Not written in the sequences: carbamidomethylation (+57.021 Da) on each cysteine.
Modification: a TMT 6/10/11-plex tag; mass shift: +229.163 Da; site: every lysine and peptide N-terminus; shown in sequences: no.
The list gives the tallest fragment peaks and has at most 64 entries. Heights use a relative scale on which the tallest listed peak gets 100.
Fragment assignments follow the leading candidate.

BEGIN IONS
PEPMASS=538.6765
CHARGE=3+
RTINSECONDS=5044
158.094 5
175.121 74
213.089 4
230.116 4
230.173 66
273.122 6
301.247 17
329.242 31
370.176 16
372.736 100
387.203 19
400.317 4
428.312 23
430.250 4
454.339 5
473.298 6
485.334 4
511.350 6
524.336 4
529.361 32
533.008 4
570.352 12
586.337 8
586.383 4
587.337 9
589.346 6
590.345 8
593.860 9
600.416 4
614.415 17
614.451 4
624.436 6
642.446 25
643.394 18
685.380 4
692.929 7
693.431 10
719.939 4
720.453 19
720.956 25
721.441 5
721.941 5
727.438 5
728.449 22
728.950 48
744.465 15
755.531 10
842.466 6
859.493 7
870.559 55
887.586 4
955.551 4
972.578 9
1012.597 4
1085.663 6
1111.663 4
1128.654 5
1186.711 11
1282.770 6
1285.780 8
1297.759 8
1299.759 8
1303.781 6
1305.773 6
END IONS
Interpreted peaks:
  175.121 y1
  387.203 y3
  744.465 y4
  372.736 y4++
  859.493 y5
  430.250 y5++
  972.578 y6
  1085.663 y7
  1186.711 y8
  593.860 y8++
  1285.780 y9
  643.394 y9++
  329.242 b1
  428.312 b2
  529.361 b3
  642.446 b4
  755.531 b5
  870.559 b6
  614.415 b7++
  720.453 b9++
  158.094 y1-NH3
  273.122 y2-NH3
  370.176 y3-NH3
  727.438 y4-NH3
  842.466 y5-NH3
  955.551 y6-NH3
  511.350 b3-H2O
  624.436 b4-H2O
  301.247 a1
  400.317 a2
  614.451 a4
  213.089 int PD
  473.298 int DK
  570.352 int DKP
  586.383 int LDK
  685.380 int DKPD
  230.173 tag ion
  720.956 b9++ M+1
Proposed peptide: VVTLLDKPDR (confidence 0.99)
Error: +9.8 ppm
Share of listed intensity explained: 77%
Bond coverage: 8 of 9
Protein match: Hypoxanthine phosphoribosyltransferase (Dhaf_1437, B8FNW6)
Residues: 124-133
Species: Desulfitobacterium hafniense
Precursor neutral mass: 1613.008 Da

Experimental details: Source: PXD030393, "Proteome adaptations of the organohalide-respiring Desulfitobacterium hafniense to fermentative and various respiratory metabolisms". The sample derives from Desulfitobacterium hafniense DCB-2. Sample conditions: strain: DCB-2; material: cells; extract: OFF-Gel peptide fraction; fraction: 07. Protein cleavage by trypsin. Mass spectrometer Orbitrap Fusion Lumos, fragmentation HCD.